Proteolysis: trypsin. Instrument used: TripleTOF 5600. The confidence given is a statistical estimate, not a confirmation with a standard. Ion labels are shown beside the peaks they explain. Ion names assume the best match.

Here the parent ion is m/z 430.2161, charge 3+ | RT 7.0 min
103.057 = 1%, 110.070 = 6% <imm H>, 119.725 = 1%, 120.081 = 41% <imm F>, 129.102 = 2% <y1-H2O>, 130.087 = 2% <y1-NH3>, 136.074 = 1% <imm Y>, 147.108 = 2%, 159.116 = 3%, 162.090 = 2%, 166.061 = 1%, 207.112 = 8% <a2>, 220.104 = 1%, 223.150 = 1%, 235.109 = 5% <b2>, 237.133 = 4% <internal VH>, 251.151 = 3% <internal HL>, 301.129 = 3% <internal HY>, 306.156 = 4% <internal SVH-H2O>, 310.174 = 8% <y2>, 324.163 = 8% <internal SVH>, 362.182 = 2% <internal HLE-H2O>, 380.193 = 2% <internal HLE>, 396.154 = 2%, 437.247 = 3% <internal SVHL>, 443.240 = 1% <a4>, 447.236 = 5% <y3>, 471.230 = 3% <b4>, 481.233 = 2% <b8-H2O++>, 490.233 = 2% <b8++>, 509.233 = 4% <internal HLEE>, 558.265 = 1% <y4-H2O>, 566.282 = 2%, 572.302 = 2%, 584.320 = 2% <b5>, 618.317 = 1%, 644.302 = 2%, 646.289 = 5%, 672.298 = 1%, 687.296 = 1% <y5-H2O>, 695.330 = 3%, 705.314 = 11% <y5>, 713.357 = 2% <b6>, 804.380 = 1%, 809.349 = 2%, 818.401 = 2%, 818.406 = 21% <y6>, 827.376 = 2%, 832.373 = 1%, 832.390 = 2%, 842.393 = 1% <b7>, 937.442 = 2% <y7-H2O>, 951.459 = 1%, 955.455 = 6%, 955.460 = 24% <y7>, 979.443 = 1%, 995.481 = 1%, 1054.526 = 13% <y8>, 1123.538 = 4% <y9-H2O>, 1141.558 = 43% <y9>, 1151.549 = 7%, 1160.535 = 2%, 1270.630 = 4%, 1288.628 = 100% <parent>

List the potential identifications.
FSVHLEEHYK
Confidence in the match: firm

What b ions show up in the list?
b2, b4, b5, b6, b7 and b8.